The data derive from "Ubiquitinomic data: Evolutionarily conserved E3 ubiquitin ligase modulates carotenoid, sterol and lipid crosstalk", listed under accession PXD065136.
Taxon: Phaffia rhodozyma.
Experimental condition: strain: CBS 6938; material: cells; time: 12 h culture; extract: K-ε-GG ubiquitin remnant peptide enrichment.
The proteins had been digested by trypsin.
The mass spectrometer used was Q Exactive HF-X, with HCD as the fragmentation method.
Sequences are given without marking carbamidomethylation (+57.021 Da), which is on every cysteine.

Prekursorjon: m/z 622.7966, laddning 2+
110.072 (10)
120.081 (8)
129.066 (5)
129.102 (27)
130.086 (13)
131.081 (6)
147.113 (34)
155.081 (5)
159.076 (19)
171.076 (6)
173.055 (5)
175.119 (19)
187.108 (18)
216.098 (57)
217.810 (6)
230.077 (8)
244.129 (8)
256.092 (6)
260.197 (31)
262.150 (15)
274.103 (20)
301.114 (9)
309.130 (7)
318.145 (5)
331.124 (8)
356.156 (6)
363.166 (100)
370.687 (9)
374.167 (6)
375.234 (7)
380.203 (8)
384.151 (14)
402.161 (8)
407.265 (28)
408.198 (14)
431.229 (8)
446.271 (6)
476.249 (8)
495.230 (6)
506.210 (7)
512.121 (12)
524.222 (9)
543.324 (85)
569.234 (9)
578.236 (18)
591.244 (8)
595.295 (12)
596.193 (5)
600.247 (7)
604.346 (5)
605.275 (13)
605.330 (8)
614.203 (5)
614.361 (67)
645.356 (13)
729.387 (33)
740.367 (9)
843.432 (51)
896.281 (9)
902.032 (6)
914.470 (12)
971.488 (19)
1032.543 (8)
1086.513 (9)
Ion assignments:
y1 175.119
y2 262.150
y3 375.234
y4 446.271
y5 543.324
y6 614.361
y7 729.387
y8 843.432
y9 914.470
y10 971.488
y11 1086.513
b2 159.076
b3 274.103
b4 331.124
b5 402.161
b3-H2O 256.092
b5-H2O 384.151
b7-NH3 614.203
a2 131.081
a5 374.167
GA internal 129.066
GD internal 173.055
ND internal 230.077
AND internal 301.114
Peptide call: TGDGANDAPALSR (secure)
Modifications: none
Share of listed intensity explained: 43%
Bonds covered: 11 of 12
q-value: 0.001
Measured neutral mass: 1243.579 Da
Residues the ladder does not order: T1-G2